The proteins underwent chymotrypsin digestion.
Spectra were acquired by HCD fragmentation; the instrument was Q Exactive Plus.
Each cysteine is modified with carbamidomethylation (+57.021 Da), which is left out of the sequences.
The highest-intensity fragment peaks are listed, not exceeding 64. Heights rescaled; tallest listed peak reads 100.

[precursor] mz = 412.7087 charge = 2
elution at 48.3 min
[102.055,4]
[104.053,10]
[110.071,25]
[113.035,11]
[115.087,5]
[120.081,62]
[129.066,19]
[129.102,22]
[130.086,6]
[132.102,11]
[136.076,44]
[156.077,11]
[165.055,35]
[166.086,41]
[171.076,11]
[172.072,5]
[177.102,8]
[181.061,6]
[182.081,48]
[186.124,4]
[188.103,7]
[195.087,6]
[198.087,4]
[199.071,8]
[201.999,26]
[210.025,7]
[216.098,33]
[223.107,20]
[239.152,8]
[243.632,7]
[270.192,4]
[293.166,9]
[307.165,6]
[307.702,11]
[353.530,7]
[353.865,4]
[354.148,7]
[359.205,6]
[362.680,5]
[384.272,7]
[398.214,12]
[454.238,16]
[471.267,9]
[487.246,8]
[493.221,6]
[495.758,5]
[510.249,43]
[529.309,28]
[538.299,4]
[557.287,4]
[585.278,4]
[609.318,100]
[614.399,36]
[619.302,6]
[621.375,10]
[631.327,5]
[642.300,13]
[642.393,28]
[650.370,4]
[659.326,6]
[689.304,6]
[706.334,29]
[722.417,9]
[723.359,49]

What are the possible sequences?
  TNVRMGF (prob. 99%)

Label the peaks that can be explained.
* 166.086 = y1
* 223.107 = y2
* 354.148 = y3
* 510.249 = y4
* 609.318 = y5
* 723.359 = y6
* 216.098 = b2
* 471.267 = b4
* 659.326 = b6
* 493.221 = y4-NH3
* 706.334 = y6-NH3
* 198.087 = b2-H2O
* 199.071 = b2-NH3
* 454.238 = b4-NH3
* 585.278 = b5-NH3
* 642.300 = b6-NH3
* 188.103 = a2
* 104.053 = immonium M
* 120.081 = immonium F

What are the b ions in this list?
b2, b4 and b6.